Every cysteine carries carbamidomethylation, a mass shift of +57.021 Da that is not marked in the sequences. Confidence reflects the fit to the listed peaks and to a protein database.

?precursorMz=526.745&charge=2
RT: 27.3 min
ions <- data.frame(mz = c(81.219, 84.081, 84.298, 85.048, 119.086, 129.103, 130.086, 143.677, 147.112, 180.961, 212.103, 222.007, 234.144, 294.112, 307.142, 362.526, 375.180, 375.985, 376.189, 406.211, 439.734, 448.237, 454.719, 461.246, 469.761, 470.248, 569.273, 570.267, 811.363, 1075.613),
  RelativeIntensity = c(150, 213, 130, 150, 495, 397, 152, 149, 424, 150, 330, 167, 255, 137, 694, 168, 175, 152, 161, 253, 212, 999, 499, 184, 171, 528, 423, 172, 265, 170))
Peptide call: SGPNQYVCK (confidence 99%)
Chemical formula: C44H69N13O15S
Theoretical neutral mass: 1051.4757 Da
Share of listed intensity explained: 36%
Bonds covered: 5 of 8
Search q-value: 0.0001
Protein: Alcohol dehydrogenase iron-type/glycerol dehydrogenase GldA domain-containing protein (BATR1942_19750, A0ABM5M439)
Measured neutral mass: 1051.475 Da
Order taken from the database: S1-G2, P3-Q5
Fragment assignments: 84.081 (imm. K-NH3), 129.103 (y1-H2O), 130.086 (y1-NH3), 147.112 (y1), 307.142 (y2), 406.211 (y3), 454.719 (y7^2), 569.273 (y4)

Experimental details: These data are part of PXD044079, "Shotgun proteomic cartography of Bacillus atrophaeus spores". The biological source of the sample is Bacillus atrophaeus ATCC 9372. Sample conditions: strain: ATCC 9372; material: spores; extract: SDS-PAGE single band, trypsin digest. For digestion, trypsin was used. MS/MS acquired on Q Exactive HF.